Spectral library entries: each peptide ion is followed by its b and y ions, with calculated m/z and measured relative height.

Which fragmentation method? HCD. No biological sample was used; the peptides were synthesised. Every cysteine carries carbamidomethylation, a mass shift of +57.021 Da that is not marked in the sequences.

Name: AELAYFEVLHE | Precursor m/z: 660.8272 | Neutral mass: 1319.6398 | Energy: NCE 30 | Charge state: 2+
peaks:
(148.060,14%) <y1+>
(201.087,100%) <b2+>
(285.119,54%) <y2+>
(314.171,72%) <b3+>
(385.208,21%) <b4+>
(398.203,26%) <y3+>
(468.727,8%) <y7++>
(497.272,15%) <y4+>
(548.271,3%) <b5+>
(626.314,27%) <y5+>
(773.383,55%) <y6+>
(936.446,67%) <y7+>
(1007.483,49%) <y8+>
(1120.567,26%) <y9+>

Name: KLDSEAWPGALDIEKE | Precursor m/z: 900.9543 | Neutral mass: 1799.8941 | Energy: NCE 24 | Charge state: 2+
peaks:
(242.186,5%) <b2+>
(276.155,28%) <y2+>
(357.213,15%) <b3+>
(405.198,16%) <y3+>
(444.245,2%) <b4+>
(492.743,2%) <b9++>
(518.282,15%) <y4+>
(528.261,1%) <b10++>
(573.288,9%) <b5+>
(633.309,13%) <y5+>
(642.317,5%) <b12++>
(644.325,22%) <b6+>
(698.859,2%) <b13++>
(746.393,7%) <y6+>
(763.380,3%) <b14++>
(817.430,2%) <y7+>
(827.428,7%) <b15++>
(830.404,98%) <b7+>
(874.452,5%) <y8+>
(927.457,6%) <b8+>
(971.504,100%) <y9+>
(984.479,1%) <b9+>
(1055.516,8%) <b10+>
(1157.584,19%) <y10+>
(1168.600,8%) <b11+>
(1228.621,8%) <y11+>
(1283.627,11%) <b12+>
(1357.663,2%) <y12+>
(1396.711,7%) <b13+>
(1444.695,3%) <y13+>
(1525.753,5%) <b14+>
(1559.722,2%) <y14+>

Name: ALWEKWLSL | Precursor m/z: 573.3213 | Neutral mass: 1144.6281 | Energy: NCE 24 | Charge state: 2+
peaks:
(132.102,15%) <y1+>
(185.128,33%) <b2+>
(219.134,48%) <y2+>
(332.218,3%) <y3+>
(371.208,9%) <b3+>
(464.258,3%) <b7++>
(481.261,100%) <y7++>
(500.250,7%) <b4+>
(507.774,7%) <b8++>
(518.297,3%) <y4+>
(537.803,8%) <y8++>
(628.345,3%) <b5+>
(646.392,16%) <y5+>
(775.435,28%) <y6+>
(814.425,8%) <b6+>
(927.509,36%) <b7+>
(961.514,64%) <y7+>
(1014.541,14%) <b8+>

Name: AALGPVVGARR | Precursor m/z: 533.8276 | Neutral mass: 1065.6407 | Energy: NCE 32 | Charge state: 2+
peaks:
(143.081,14%) <b2+>
(175.119,68%) <y1+>
(256.166,12%) <b3+>
(313.187,18%) <b4+>
(377.738,65%) <y7++>
(406.248,100%) <y8++>
(410.240,6%) <b5+>
(459.279,29%) <y4+>
(462.791,98%) <y9++>
(498.309,31%) <y10++>
(509.308,7%) <b6+>
(558.347,19%) <y5+>
(754.468,35%) <y7+>
(811.490,31%) <y8+>
(892.536,29%) <b10+>

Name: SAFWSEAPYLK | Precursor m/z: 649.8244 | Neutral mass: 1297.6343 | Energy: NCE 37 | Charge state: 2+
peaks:
(147.113,14%) <y1+>
(159.076,24%) <b2+>
(260.197,33%) <y2+>
(423.260,11%) <y3+>
(492.224,4%) <b4+>
(520.313,100%) <y4+>
(579.256,2%) <b5+>
(591.350,35%) <y5+>
(720.393,13%) <y6+>
(807.425,70%) <y7+>
(993.504,26%) <y8+>
(1140.572,4%) <y9+>

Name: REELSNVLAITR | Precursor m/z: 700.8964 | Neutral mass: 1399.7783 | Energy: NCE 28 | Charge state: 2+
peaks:
(175.119,100%) <y1+>
(286.151,22%) <b2+>
(414.714,22%) <b7++>
(415.194,56%) <b3+>
(471.256,11%) <b8++>
(506.775,22%) <b9++>
(613.841,11%) <b11++>
(729.353,11%) <b6+>
(828.421,22%) <b7+>
(873.515,11%) <y8+>
(941.505,22%) <b8+>
(986.599,44%) <y9+>
(1012.542,44%) <b9+>
(1115.642,11%) <y10+>
(1125.626,33%) <b10+>
(1226.674,44%) <b11+>
(1244.684,44%) <y11+>

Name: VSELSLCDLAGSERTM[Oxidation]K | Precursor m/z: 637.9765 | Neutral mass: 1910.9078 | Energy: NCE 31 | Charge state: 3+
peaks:
(147.113,9%) <y1+>
(187.108,34%) <b2+>
(294.148,3%) <y2+>
(316.150,20%) <b3+>
(412.700,2%) <y7++>
(429.234,5%) <b4+>
(448.219,3%) <y8++>
(504.761,9%) <y9++>
(551.297,6%) <y4+>
(562.274,11%) <y10++>
(642.290,59%) <y11++>
(680.340,6%) <y5+>
(698.832,37%) <y12++>
(742.348,100%) <y13++>
(767.372,23%) <y6+>
(798.890,60%) <y14++>
(824.393,53%) <y7+>
(863.411,45%) <y15++>
(895.430,48%) <y8+>
(906.927,77%) <y16++>
(1008.514,21%) <y9+>
(1123.541,18%) <y10+>
(1283.572,16%) <y11+>
(1396.656,3%) <y12+>

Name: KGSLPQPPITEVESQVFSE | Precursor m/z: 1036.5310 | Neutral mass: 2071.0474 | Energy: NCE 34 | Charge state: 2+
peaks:
(148.060,13%) <y1+>
(186.124,2%) <b2+>
(235.092,41%) <y2+>
(273.156,4%) <b3+>
(382.161,19%) <y3+>
(386.240,44%) <b4+>
(459.774,4%) <b9++>
(481.229,5%) <y4+>
(483.293,2%) <b5+>
(510.298,12%) <b10++>
(574.819,38%) <b11++>
(611.351,100%) <b6+>
(624.353,29%) <b12++>
(688.875,27%) <b13++>
(708.404,8%) <b7+>
(732.391,12%) <b14++>
(796.420,5%) <b15++>
(805.457,2%) <b8+>
(845.954,13%) <b16++>
(918.541,29%) <b9+>
(1019.588,12%) <b10+>
(1148.631,33%) <b11+>
(1247.699,19%) <b12+>
(1376.742,6%) <b13+>
(1461.711,2%) <y13+>
(1463.774,2%) <b14+>

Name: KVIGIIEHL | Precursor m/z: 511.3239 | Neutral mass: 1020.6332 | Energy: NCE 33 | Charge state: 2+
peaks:
(132.102,2%) <y1+>
(228.171,17%) <b2+>
(269.161,100%) <y2+>
(341.255,11%) <b3+>
(398.203,37%) <y3+>
(398.276,2%) <b4+>
(445.777,10%) <b8++>
(511.287,33%) <y4+>
(624.444,3%) <b6+>
(681.393,52%) <y6+>
(753.487,14%) <b7+>
(794.477,73%) <y7+>
(890.546,2%) <b8+>
(893.545,22%) <y8+>

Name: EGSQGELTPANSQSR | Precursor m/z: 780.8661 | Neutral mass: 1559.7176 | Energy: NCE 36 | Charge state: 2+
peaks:
(175.119,5%) <y1+>
(187.071,6%) <b2+>
(262.151,4%) <y2+>
(274.103,2%) <b3+>
(380.191,3%) <y7++>
(390.210,3%) <y3+>
(402.162,2%) <b4+>
(459.183,2%) <b5+>
(477.242,7%) <y4+>
(588.226,1%) <b6+>
(591.284,6%) <y5+>
(662.322,5%) <y6+>
(759.374,100%) <y7+>
(860.422,33%) <y8+>
(973.506,27%) <y9+>
(1102.549,8%) <y10+>
(1159.570,22%) <y11+>

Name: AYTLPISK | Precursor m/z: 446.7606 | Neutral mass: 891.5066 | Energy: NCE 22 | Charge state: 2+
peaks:
(147.113,1%) <y1+>
(234.145,3%) <y2+>
(235.108,26%) <b2+>
(329.710,1%) <y6++>
(336.155,8%) <b3+>
(411.242,7%) <y7++>
(444.282,31%) <y4+>
(557.366,14%) <y5+>
(658.413,100%) <y6+>
(821.477,3%) <y7+>

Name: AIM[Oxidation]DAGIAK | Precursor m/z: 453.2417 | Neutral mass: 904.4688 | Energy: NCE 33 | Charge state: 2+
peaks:
(147.113,34%) <y1+>
(185.128,42%) <b2+>
(218.150,48%) <y2+>
(331.234,9%) <y3+>
(332.164,7%) <b3+>
(361.181,6%) <y7++>
(388.255,28%) <y4+>
(417.723,14%) <y8++>
(447.191,2%) <b4+>
(459.293,56%) <y5+>
(574.320,61%) <y6+>
(575.249,7%) <b6+>
(721.355,100%) <y7+>

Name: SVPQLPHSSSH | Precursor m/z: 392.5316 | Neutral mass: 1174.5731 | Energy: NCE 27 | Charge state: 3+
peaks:
(156.077,24%) <y1+>
(187.108,35%) <b2+>
(243.109,7%) <y2+>
(277.620,5%) <y5++>
(326.146,10%) <y6++>
(330.141,7%) <y3+>
(382.688,9%) <y7++>
(417.173,28%) <y4+>
(423.727,3%) <b8++>
(446.717,8%) <y8++>
(495.244,100%) <y9++>
(554.232,18%) <y5+>
(651.284,99%) <y6+>
(764.369,39%) <y7+>
(892.427,5%) <y8+>

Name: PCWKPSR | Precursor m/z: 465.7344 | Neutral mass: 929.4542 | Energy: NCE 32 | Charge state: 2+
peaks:
(175.119,11%) <y1+>
(258.091,58%) <b2+>
(262.151,2%) <y2+>
(337.193,3%) <y5++>
(359.204,57%) <y3+>
(417.208,60%) <y6++>
(444.170,8%) <b3+>
(487.299,38%) <y4+>
(572.265,3%) <b4+>
(673.378,100%) <y5+>
(756.350,1%) <b6+>
(833.409,53%) <y6+>